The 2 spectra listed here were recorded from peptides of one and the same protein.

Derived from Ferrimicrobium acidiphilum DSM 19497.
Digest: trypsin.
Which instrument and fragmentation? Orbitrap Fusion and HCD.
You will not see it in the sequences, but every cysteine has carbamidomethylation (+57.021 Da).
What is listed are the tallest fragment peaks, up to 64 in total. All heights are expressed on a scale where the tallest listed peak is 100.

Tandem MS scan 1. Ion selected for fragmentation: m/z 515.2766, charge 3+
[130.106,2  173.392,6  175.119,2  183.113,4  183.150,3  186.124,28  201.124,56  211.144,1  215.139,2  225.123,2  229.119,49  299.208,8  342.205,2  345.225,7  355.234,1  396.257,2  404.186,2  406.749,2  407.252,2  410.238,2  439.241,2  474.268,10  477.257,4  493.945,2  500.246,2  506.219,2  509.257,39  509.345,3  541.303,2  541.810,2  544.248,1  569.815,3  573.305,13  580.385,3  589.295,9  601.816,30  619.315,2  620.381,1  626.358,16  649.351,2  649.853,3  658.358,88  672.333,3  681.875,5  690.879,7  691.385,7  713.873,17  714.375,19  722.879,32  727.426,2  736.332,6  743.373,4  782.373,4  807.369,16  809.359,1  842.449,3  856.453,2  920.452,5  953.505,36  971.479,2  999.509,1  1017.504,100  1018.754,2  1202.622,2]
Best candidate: VELGKPIAM[+15.9949]DEGLR
Posterior probability: 99%
Ion assignments: 175.12 is y(1)+, 183.15 is internal-PI-CO, 186.12 is internal-GK, 201.12 is a(2)+, 211.14 is internal-PI, 229.12 is b(2)+, 299.21 is internal-LGK, 342.21 is b(3)+, 345.23 is y(3)+, 404.19 is y(7)++, 439.24 is y(12)+++, 474.27 is y(4)+, 477.26 is y(9)-CH4SO++, 493.95 is prec-CH4SO+++, 500.25 is y(9)-H2O++, 509.26 is y(9)++, 541.30 is y(10)-CH4SO++, 544.25 is internal-PIAM[+15.9949]D, 569.82 is y(11)-CH4SO++, 573.31 is y(10)++, 589.30 is y(5)+, 601.82 is y(11)++, 626.36 is y(12)-CH4SO++, 649.35 is y(12)-H2O++, 658.36 is y(12)++, 672.33 is y(6)-CH4SO+, 690.88 is y(13)-CH4SO++, 691.39 is y(13)-CH4SO++ isotope, 713.87 is y(13)-H2O++, 714.38 is y(13)-H2O++ isotope, 722.88 is y(13)++, 736.33 is y(6)+, 743.37 is y(7)-CH4SO+, 807.37 is y(7)+, 856.45 is y(8)-CH4SO+, 920.45 is y(8)+, 953.51 is y(9)-CH4SO+, 1017.50 is y(9)+, 1202.62 is y(11)+

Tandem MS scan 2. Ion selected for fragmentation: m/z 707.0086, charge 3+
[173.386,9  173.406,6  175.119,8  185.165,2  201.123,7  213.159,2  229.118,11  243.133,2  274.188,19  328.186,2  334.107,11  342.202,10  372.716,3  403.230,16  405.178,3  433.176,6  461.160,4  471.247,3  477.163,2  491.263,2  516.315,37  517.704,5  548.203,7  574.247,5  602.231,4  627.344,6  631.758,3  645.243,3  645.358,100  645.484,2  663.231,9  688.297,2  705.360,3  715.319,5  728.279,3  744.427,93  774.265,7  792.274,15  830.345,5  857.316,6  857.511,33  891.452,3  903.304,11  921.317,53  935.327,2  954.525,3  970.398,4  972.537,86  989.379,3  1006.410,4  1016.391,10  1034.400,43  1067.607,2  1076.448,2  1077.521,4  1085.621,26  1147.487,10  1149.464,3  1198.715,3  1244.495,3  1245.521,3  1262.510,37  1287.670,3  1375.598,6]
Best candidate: ADM[+15.9949]VDDEELLDLVELEVR
Posterior probability: 99%
Ion assignments: 175.12 is y(1)+, 185.17 is internal-LV-CO, 201.12 is internal-LD-CO, 213.16 is internal-LV, 229.12 is internal-LD, 243.13 is internal-EL, 274.19 is y(2)+, 328.19 is internal-DLV, 334.11 is b(3)+, 342.20 is internal-LLD, 372.72 is y(6)++, 403.23 is y(3)+, 405.18 is a(4)+, 433.18 is b(4)+, 471.25 is internal-ELLD, 477.16 is internal-DM[+15.9949]VD, 516.32 is y(4)+, 548.20 is b(5)+, 627.34 is y(5)-H2O+, 645.36 is y(5)+, 663.23 is b(6)+, 728.28 is b(7)-CH4SO+, 744.43 is y(6)+, 774.27 is b(7)-H2O+, 792.27 is b(7)+, 857.32 is b(8)-CH4SO+, 857.51 is y(7)+, 903.30 is b(8)-H2O+, 921.32 is b(8)+, 954.53 is y(8)-H2O+, 970.40 is b(9)-CH4SO+, 972.54 is y(8)+, 1006.41 is a(9)+, 1016.39 is b(9)-H2O+, 1034.40 is b(9)+, 1067.61 is y(9)-H2O+, 1085.62 is y(9)+, 1147.49 is b(10)+, 1198.72 is y(10)+, 1244.50 is b(11)-H2O+, 1262.51 is b(11)+, 1375.60 is b(12)+

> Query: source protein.
Elongation factor Tu (tuf, A0A0D8FWX0).

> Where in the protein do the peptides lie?
ADMVDDEELLDLVELEVR (139-156), VELGKPIAMDEGLR (362-375).

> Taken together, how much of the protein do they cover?
Of the 395 residues in the protein, the peptides cover 32, or 8%.